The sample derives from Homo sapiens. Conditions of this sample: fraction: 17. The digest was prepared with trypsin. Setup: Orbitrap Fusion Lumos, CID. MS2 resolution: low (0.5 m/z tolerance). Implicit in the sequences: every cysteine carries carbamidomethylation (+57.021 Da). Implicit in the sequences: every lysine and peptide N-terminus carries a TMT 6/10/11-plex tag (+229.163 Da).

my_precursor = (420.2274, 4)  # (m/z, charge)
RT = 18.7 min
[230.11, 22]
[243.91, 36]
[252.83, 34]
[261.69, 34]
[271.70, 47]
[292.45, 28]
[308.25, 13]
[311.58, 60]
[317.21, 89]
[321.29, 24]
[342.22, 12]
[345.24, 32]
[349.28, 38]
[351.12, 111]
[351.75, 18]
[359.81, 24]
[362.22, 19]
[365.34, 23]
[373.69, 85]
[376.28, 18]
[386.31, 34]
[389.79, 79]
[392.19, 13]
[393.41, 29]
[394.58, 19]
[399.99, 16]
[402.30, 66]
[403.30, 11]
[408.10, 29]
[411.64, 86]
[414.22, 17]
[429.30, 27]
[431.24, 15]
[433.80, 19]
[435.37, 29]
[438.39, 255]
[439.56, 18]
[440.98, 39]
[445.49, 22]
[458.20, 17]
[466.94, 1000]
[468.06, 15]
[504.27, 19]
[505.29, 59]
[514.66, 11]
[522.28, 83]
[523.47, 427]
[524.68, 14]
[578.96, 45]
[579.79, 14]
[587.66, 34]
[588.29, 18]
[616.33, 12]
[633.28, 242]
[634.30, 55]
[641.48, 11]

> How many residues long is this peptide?
It contains 10 residues.

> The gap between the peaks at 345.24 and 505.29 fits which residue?
Measured gap 160.05 versus residue mass 160.03: a match to cysteine (C) with carbamidomethylation.

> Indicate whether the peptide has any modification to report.
Nope.

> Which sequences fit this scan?
#1 DCQLGPHHQK [0.99]

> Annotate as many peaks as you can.
438.39,y5²⁺
466.94,y6²⁺
523.47,y7²⁺
345.24,b1
505.29,b2
633.28,b3
373.69,b4²⁺
317.21,a1 or b3²⁺
634.30,b3 iso1